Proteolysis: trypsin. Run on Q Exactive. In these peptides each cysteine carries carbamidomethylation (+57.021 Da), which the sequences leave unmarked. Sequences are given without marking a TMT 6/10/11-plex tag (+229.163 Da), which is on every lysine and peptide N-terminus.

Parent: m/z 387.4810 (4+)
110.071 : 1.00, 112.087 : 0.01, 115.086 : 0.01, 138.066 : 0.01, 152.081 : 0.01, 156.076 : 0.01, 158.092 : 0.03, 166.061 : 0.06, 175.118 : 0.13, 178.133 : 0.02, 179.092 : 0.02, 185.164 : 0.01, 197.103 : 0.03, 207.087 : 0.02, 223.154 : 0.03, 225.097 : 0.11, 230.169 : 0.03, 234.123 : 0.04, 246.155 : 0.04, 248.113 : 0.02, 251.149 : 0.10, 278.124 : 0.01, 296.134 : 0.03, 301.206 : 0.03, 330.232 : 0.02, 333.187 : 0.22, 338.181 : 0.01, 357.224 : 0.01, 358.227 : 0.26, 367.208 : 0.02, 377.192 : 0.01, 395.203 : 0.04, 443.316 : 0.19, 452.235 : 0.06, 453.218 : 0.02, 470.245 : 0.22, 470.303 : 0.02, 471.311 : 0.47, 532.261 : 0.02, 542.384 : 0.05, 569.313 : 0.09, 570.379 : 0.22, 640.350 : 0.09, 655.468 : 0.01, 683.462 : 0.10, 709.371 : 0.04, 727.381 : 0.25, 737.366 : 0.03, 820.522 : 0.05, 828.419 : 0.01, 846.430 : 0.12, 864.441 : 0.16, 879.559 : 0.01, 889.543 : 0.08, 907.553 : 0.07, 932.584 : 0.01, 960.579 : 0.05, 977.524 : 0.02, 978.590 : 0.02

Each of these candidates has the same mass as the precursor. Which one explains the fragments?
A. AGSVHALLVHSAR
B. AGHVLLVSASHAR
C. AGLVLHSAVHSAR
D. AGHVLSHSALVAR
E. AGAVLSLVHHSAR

Option C: AGLVLHSAVHSAR.

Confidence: almost certain
Peak labels: 175.118 y1, 246.155 y2, 333.187 y3, 470.245 y4, 569.313 y5, 640.350 y6, 727.381 y7, 864.441 y8, 977.524 y9, 301.206 b1, 358.227 b2, 471.311 b3, 570.379 b4, 683.462 b5, 820.522 b6, 907.553 b7, 978.590 b8, 158.092 y1-NH3, 452.235 y4-H2O, 453.218 y4-NH3, 709.371 y7-H2O, 846.430 y8-H2O, 889.543 b7-H2O, 960.579 b8-H2O, 330.232 a2, 443.316 a3, 542.384 a4, 655.468 a5, 879.559 a7, 197.103 internal HS-CO, 207.087 internal HS-H2O, 223.154 internal LH-CO, 225.097 internal HS, 251.149 internal LH, 278.124 internal HSA-H2O, 296.134 internal HSA, 338.181 internal LHS, 395.203 internal HSAV, 110.071 immonium H, 112.087 immonium R-NH3, 230.169 whole tag